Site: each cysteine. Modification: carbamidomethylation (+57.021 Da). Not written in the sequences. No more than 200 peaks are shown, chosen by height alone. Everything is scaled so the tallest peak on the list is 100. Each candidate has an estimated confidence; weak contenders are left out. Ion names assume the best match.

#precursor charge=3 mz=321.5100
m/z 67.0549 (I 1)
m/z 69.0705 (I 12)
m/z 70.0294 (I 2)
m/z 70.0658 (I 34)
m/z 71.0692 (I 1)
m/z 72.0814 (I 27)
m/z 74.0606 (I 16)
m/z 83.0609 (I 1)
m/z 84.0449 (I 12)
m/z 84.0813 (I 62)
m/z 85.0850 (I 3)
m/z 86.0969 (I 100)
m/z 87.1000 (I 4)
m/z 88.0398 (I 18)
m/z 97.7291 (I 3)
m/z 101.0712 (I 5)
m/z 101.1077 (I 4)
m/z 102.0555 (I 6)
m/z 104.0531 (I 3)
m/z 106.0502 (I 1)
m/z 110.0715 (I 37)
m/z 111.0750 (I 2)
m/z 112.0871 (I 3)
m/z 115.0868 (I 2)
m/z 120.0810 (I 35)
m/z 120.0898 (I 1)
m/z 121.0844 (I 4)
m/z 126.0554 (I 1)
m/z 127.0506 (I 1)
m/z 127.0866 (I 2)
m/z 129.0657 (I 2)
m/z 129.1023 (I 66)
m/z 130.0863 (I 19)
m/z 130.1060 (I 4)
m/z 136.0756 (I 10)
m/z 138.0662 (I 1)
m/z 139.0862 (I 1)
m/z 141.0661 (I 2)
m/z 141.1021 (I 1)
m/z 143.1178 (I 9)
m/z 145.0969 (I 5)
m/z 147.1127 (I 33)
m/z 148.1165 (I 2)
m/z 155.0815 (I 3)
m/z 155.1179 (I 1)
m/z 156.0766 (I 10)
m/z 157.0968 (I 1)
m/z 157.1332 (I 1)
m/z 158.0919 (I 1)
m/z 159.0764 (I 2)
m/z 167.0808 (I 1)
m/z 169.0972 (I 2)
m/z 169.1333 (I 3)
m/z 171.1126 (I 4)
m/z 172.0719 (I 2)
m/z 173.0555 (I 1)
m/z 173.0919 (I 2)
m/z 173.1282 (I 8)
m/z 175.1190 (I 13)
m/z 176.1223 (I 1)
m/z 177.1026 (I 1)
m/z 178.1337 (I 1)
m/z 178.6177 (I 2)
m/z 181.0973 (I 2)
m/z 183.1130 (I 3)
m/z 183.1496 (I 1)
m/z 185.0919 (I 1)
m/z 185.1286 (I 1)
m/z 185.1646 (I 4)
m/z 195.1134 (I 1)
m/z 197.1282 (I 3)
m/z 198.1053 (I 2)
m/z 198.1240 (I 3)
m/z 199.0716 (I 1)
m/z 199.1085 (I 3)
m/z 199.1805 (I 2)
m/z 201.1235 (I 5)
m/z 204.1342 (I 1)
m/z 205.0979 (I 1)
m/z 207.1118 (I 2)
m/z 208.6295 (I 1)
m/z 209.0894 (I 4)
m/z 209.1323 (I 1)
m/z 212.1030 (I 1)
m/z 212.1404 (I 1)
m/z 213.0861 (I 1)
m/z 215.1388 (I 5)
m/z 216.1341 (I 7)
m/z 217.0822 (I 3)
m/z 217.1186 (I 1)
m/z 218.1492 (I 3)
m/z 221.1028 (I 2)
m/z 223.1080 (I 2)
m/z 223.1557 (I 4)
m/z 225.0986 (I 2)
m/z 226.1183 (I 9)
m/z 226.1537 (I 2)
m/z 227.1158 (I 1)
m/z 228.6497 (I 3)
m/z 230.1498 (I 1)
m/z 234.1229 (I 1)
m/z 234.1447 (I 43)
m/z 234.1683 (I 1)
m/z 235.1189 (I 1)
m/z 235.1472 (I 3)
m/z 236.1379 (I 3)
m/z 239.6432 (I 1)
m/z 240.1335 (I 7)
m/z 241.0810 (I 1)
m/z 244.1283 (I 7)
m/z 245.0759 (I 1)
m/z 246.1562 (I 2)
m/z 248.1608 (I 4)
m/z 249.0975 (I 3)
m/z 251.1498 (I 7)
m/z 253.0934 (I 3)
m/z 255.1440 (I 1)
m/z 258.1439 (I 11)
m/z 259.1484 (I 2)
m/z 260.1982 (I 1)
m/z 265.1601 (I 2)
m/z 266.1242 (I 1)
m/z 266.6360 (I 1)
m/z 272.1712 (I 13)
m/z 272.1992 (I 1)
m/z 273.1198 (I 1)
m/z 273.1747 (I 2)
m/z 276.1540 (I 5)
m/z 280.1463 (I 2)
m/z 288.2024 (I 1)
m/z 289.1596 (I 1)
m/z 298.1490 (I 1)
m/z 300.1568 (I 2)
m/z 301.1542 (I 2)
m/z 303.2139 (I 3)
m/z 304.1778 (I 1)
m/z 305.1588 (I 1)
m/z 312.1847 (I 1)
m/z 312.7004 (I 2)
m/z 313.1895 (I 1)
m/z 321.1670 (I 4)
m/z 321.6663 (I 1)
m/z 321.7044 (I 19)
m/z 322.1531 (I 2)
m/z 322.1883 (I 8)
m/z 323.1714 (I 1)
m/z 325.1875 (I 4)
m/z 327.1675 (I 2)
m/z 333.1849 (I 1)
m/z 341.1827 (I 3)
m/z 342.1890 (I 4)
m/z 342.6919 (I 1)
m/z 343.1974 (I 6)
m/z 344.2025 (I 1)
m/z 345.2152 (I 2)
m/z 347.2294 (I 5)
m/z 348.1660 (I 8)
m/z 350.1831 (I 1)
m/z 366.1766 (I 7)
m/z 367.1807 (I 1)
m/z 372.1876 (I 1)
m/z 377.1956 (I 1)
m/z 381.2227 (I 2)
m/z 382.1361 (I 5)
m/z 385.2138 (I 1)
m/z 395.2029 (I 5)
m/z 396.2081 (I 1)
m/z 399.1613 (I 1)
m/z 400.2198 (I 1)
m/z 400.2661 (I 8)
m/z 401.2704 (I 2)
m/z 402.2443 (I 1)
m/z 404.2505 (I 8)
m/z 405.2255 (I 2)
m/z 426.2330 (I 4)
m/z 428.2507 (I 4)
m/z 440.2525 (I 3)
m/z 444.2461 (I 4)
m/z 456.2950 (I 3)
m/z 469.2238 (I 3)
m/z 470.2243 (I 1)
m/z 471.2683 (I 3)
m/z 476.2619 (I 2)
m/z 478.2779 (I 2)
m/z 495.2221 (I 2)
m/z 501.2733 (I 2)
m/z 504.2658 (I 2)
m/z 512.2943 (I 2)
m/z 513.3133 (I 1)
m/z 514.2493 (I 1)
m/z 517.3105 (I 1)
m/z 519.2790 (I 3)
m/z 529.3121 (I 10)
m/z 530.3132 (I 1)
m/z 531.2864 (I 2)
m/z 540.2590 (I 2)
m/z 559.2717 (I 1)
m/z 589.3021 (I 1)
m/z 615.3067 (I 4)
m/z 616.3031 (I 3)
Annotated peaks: 72.0814 is immonium V, 74.0606 is y(1)++, 84.0813 is immonium K-NH3, 85.0850 is immonium K-NH3 iso1, 86.0969 is immonium L/I, 87.1000 is immonium L/I iso1, 88.0398 is a(1), 101.1077 is immonium K, 129.1023 is y(1)-H2O, 130.0863 is y(1)-NH3, 130.1060 is y(1)-H2O iso1, 147.1127 is y(1), 148.1165 is y(1) iso1, 216.1341 is a(2), 217.1186 is y(2)-NH3, 226.1183 is b(2)-H2O, 234.1447 is y(2), 235.1472 is y(2) iso1, 240.1335 is int GIS-H2O, 244.1283 is b(2), 258.1439 is int GIS, 259.1484 is int GIS iso1, 325.1875 is b(3)-H2O, 343.1974 is b(3), 344.2025 is b(3) iso1, 347.2294 is y(3), 404.2505 is y(4), 426.2330 is b(4)-H2O, 444.2461 is b(4), 519.2790 is y(5), 559.2717 is b(5)
Rank 1: DKVTDGISK - 99%
Mods: none
Molecular formula: C40H71N11O16
Mass error: +0.2 ppm
Intensity explained: 47%
Bonds covered: 7 of 8
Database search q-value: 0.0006
Organism: Mus musculus
Residues the ladder does not order: D1-K2

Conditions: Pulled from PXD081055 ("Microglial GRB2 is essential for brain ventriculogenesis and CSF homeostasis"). Sample source (organism): Mus musculus. The study asks how loss of the adaptor protein GRB2 in microglia affects brain development and cerebrospinal fluid homeostasis. Whole brains from control (Grb2 fl/fl) mice and hydrocephalic mice with microglia-specific Grb2 deletion (Cx3cr1-Cre Grb2 fl/fl) were compared by label-free proteomics. The proteins underwent trypsin digestion. Peptides were fragmented with HCD and the spectra were recorded on Q Exactive Plus.